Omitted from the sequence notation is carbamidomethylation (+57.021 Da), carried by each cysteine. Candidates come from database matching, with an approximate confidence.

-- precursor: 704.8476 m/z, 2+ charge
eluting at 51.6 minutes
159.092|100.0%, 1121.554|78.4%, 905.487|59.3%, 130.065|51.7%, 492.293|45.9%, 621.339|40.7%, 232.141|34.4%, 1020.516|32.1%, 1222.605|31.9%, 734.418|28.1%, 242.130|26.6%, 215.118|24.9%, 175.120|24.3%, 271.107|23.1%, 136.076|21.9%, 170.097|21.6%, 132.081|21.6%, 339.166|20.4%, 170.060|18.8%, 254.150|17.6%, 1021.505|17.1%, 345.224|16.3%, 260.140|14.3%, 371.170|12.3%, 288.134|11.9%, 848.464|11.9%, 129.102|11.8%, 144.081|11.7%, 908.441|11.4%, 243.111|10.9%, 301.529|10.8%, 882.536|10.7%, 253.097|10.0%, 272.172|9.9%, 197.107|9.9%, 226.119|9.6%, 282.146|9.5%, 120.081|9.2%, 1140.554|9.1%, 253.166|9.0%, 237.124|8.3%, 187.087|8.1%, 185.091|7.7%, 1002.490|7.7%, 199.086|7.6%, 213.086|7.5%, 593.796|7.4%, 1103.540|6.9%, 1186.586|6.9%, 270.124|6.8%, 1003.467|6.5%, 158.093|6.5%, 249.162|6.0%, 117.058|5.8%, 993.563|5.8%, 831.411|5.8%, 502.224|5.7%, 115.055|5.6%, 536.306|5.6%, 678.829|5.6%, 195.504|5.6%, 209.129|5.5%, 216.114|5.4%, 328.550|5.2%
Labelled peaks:
120.081: immonium F
158.093: y1-NH3
159.092: immonium W
175.120: y1
232.141: y2
260.140: a2
270.124: b2-H2O
288.134: b2
345.224: y3
371.170: b3-H2O
492.293: y4
621.339: y5
734.418: y6
848.464: y7
905.487: y8
1002.490: y9-H2O
1020.516: y9
1103.540: y10-H2O
1121.554: y10
1222.605: y11
Suggested sequence: WTTDGNLEFLGR [99%]
Modifications: none
Elemental formula: C63H93N17O20
Precursor mass error: +1.7 ppm
Matched intensity: 52%
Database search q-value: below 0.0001
Measured neutral mass: 1407.681 Da

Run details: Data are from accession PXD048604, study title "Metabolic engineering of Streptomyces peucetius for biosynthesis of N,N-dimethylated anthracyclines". Sample: Streptomyces peucetius subsp. caesius. Enzymatic digestion was performed using trypsin. The peptide ions were fragmented by HCD; the mass spectrometer was Q Exactive HF.